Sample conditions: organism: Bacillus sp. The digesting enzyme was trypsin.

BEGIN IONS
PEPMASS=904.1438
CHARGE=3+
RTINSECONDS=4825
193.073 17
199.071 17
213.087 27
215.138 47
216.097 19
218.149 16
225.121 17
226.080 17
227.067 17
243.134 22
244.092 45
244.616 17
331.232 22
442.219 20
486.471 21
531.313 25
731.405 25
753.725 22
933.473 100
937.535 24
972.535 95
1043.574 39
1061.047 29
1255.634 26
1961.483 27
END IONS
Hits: {"NETPDALLIASGSEVGLAIEAQAELAK": "about even, 60%"}
Fragment annotation:
218.149 y2
331.232 y3
531.313 y5
972.535 y9
1043.574 y10
244.092 b2
226.080 b2-H2O
227.067 b2-NH3
216.097 a2